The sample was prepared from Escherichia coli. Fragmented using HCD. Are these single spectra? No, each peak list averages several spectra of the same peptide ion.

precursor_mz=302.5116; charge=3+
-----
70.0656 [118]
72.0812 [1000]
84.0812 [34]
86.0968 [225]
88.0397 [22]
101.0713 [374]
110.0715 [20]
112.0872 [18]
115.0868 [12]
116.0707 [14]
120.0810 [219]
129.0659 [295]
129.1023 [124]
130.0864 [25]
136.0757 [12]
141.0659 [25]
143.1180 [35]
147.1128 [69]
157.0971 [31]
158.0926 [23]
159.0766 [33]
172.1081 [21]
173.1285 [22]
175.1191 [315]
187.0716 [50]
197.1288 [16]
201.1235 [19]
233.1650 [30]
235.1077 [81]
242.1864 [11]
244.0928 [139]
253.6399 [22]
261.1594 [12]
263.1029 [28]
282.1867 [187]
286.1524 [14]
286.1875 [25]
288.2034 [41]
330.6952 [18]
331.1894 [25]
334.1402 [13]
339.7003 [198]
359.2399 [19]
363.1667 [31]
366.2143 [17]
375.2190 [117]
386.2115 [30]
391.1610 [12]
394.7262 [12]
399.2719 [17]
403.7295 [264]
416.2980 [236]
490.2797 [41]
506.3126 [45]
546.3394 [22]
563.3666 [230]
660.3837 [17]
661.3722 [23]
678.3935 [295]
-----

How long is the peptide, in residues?
A total of 8 residues.

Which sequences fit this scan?
VGADFLKR, 0.99

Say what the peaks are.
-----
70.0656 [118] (unassigned)
72.0812 [1000] (immonium V)
84.0812 [34] (immonium K-NH3)
86.0968 [225] (immonium L/I)
88.0397 [22] (immonium D)
101.0713 [374] (internal GA-CO)
110.0715 [20] (unassigned)
112.0872 [18] (immonium R-NH3)
115.0868 [12] (unassigned)
116.0707 [14] (unassigned)
120.0810 [219] (immonium F)
129.0659 [295] (internal GA)
129.1023 [124] (a2)
130.0864 [25] (unassigned)
136.0757 [12] (unassigned)
141.0659 [25] (unassigned)
143.1180 [35] (unassigned)
147.1128 [69] (unassigned)
157.0971 [31] (b2)
158.0926 [23] (y1-NH3)
159.0766 [33] (internal AD-CO)
172.1081 [21] (unassigned)
173.1285 [22] (unassigned)
175.1191 [315] (y1)
187.0716 [50] (internal AD)
197.1288 [16] (unassigned)
201.1235 [19] (unassigned)
233.1650 [30] (internal FL-CO)
235.1077 [81] (internal DF-CO)
242.1864 [11] (internal LK)
244.0928 [139] (internal GAD)
253.6399 [22] (unassigned)
261.1594 [12] (internal FL)
263.1029 [28] (internal DF)
282.1867 [187] (y4++)
286.1524 [14] (unassigned)
286.1875 [25] (y2-NH3)
288.2034 [41] (unassigned)
330.6952 [18] (y5-H2O++)
331.1894 [25] (y5-NH3++)
334.1402 [13] (internal ADF)
339.7003 [198] (y5++)
359.2399 [19] (unassigned)
363.1667 [31] (unassigned)
366.2143 [17] (unassigned)
375.2190 [117] (y6++)
386.2115 [30] (unassigned)
391.1610 [12] (internal GADF)
394.7262 [12] (y7-H2O++)
399.2719 [17] (y3-NH3)
403.7295 [264] (y7++)
416.2980 [236] (y3)
490.2797 [41] (unassigned)
506.3126 [45] (unassigned)
546.3394 [22] (y4-NH3)
563.3666 [230] (y4)
660.3837 [17] (y5-H2O)
661.3722 [23] (y5-NH3)
678.3935 [295] (y5)
-----